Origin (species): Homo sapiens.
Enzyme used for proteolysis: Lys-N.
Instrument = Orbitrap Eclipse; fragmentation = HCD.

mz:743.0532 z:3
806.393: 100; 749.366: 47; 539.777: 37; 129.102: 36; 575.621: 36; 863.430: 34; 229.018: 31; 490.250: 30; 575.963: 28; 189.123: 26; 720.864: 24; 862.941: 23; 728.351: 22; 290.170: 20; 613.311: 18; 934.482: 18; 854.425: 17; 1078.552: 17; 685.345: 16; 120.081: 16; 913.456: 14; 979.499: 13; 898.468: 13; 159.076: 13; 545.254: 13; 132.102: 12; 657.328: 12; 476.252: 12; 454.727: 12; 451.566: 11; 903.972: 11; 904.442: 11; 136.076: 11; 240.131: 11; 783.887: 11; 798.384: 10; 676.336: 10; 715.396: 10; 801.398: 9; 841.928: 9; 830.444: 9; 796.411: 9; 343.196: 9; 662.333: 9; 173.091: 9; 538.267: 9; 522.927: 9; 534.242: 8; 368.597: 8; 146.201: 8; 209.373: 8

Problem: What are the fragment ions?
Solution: 806.393 [b17^2] | 749.366 [b16^2] | 539.777 [b11^2] | 490.250 [b10^2] | 189.123 [y2] | 720.864 [b15^2] | 862.941 [b18^2] | 290.170 [y3] | 613.311 [b12^2] | 854.425 [b18-17^2] | 1078.552 [b11] | 685.345 [b14^2] | 120.081 [imm F] | 979.499 [b10] | 898.468 [b19^2] | 159.076 [int. AS] | 132.102 [y1] | 454.727 [b9^2] | 240.131 [b2-18] | 676.336 [b14-18^2] | 343.196 [y4-18] | 173.091 [int. AT]

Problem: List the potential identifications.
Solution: {"KEQASHLGGAVFSGAGNIAAATGL": 0.99}